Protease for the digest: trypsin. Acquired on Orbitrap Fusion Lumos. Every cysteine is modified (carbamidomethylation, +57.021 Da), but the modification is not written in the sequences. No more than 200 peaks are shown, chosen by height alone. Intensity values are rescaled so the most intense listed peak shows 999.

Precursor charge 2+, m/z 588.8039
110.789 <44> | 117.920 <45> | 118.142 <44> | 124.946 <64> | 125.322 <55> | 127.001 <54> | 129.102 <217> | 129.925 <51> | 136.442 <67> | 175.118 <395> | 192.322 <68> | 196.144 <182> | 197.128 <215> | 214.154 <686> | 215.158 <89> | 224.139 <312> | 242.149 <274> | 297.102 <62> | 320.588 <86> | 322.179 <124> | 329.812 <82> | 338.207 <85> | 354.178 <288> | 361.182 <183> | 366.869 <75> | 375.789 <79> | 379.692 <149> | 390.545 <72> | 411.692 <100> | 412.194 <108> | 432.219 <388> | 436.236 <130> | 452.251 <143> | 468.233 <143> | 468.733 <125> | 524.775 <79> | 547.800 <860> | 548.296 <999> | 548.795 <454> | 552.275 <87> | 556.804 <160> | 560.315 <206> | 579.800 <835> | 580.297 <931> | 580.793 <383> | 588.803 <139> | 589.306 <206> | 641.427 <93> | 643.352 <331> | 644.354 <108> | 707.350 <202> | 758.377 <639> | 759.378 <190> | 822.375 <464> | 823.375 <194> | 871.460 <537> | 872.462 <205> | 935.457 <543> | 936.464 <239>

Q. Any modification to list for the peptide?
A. Yes, the following: oxidation on M5.

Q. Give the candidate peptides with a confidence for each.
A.
* QIIDM[Oxidation]KAADR, 0.99

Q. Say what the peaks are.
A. 175.118: y1, 361.182: y3, 432.219: y4, 560.315: y5, 707.350: y6, 354.178: y6++, 822.375: y7, 411.692: y7++, 935.457: y8, 468.233: y8++, 524.775: y9++, 242.149: b2, 643.352: y6-CH4SO, 322.179: y6-CH4SO++, 758.377: y7-CH4SO, 379.692: y7-CH4SO++, 871.460: y8-CH4SO, 436.236: y8-CH4SO++, 224.139: b2-H2O, 338.207: b3-NH3, 452.251: b4-H2O, 214.154: a2, 556.804: parent-CH4SO++, 579.800: parent-H2O++, 588.803: parent++, 215.158: a2 isotope, 468.733: y8++ isotope, 580.297: parent-H2O++ isotope, 644.354: y6-CH4SO isotope, 759.378: y7-CH4SO isotope, 823.375: y7 isotope, 872.462: y8-CH4SO isotope, 936.464: y8 isotope

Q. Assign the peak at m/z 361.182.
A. For m/z 361.182, the assignment is y3: the last 3 residues (ADR), charge 1+.

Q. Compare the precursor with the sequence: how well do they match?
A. Error -3.1 ppm vs. calculated m/z 588.8057.

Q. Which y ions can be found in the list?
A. y1, y3, y4, y5, y6, y7, y8 and y9.